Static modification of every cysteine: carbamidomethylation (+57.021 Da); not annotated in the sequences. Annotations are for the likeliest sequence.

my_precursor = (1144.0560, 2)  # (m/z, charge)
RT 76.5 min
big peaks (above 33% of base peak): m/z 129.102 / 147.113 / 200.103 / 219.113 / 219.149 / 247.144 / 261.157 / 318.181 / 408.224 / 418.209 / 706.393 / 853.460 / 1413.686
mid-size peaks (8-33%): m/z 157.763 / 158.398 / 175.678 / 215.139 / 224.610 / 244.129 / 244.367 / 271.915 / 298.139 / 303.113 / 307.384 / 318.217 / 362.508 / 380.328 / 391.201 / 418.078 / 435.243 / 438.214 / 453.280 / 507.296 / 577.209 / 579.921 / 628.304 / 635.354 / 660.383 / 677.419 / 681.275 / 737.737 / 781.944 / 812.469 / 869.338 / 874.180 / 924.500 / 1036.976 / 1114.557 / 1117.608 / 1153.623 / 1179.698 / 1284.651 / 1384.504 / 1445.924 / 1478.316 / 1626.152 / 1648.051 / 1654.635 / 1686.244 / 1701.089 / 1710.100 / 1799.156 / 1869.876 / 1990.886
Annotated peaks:
- 129.10: y1-H2O
- 147.11: y1
- 219.15: a2
- 244.13: y2-NH3
- 247.14: b2
- 261.16: y2
- 318.18: b3
- 391.20: y3-NH3
- 408.22: y3
- 418.21: int FAAQ
- 507.30: y4
- 628.30: b6-H2O
- 635.35: y5
- 706.39: y6
- 853.46: y7
- 924.50: y8
- 1284.65: y11
- 1413.69: y12
Peptide: VFAAQEDLETMQAFAQVFNK [0.99]
PTMs: none; Calculated monoisotopic mass: 2286.0991 Da; Error: -0.7 ppm; From protein: eIF5-mimic protein 2 (BZW1, Q7L1Q6); Precursor neutral mass: 2286.097 Da; Residues the ladder does not order: V1-F2, A4-L8, T10-Q12

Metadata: The sample material stems from Homo sapiens. Ion dissociation was performed by HCD.